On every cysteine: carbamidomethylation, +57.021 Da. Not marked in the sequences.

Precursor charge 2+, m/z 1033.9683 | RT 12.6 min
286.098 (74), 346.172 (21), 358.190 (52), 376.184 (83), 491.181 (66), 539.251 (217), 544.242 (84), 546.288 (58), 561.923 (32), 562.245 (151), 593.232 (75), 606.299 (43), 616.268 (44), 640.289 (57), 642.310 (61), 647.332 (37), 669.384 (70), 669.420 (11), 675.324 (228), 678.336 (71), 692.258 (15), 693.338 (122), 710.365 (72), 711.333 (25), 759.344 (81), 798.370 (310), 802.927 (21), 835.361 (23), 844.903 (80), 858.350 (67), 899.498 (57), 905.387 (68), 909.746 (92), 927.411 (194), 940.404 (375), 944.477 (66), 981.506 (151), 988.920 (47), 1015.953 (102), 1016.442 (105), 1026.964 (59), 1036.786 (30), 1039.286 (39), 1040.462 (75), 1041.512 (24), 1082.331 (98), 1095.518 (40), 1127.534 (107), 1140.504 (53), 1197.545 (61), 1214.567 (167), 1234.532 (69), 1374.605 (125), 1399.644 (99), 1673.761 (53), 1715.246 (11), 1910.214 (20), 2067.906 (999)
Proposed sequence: YSESLLCSSLESATYSNR
Assignment confidence: 0.90
Modifications: only the fixed ones
Chemical formula: C86H135N23O34S
Share of listed intensity explained: 42%
Cleavages seen: 9 of 17
Species: Mus musculus
Measured neutral mass: 2065.922 Da
Peak labels: y3-18 (358.190), y3 (376.184), y4 (539.251), b5-18 (562.245), y5 (640.289), b6-18 (675.324), b6 (693.338), y6 (711.333), y7 (798.370), b7-18 (835.361), y8 (927.411), b8 (940.404), y10 (1127.534), b10 (1140.504), y11-17 (1197.545), y11 (1214.567), y12 (1374.605), b15-18 (1673.761)

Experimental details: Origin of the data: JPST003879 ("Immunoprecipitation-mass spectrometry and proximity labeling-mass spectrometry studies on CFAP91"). Source species: Mus musculus. Experimental condition: method: nanoLC-MS/MS, timsTOF Pro. The peptides result from digestion with trypsin.